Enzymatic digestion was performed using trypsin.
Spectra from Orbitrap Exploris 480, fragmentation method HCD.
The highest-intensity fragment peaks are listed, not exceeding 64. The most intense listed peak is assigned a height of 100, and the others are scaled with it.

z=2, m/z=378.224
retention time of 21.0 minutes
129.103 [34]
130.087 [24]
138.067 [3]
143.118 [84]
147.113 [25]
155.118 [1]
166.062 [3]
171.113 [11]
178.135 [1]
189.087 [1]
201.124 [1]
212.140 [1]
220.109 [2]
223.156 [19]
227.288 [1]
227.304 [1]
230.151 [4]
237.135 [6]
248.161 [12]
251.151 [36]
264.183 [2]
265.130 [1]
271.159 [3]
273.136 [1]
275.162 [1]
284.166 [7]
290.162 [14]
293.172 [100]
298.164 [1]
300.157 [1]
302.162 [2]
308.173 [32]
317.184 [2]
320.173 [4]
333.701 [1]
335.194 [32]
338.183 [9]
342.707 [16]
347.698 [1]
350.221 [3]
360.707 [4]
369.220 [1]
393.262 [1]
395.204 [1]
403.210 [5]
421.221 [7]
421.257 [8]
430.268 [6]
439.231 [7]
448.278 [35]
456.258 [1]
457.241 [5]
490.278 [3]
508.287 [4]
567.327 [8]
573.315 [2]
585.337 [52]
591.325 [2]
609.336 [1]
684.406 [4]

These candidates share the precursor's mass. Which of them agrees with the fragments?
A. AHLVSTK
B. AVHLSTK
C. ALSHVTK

B, namely AVHLSTK.

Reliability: almost certain
Peak labels:
- 147.11: y1 +K
- 248.16: y2 +T
- 335.19: y3 +S
- 448.28: y4 +L
- 585.34: y5 +H
- 293.17: y5(2+)
- 684.41: y6 +V
- 342.71: y6(2+)
- 171.11: b2 +AV
- 308.17: b3 +H
- 421.26: b4 +L
- 508.29: b5 +S
- 609.34: b6 +T
- 129.10: y1-H2O
- 130.09: y1-NH3
- 230.15: y2-H2O
- 317.18: y3-H2O
- 430.27: y4-H2O
- 567.33: y5-H2O
- 284.17: y5-H2O(2+)
- 333.70: y6-H2O(2+)
- 290.16: b3-H2O
- 490.28: b5-H2O
- 591.33: b6-H2O
- 143.12: a2
- 393.26: a4
- 369.22: parent-H2O(2+)
- 189.09: int. ST
- 201.12: int. LS
- 223.16: int. HL-CO
- 237.14: int. VH
- 251.15: int. HL
- 320.17: int. HLS-H2O
- 338.18: int. HLS
- 350.22: int. VHL
- 439.23: int. HLST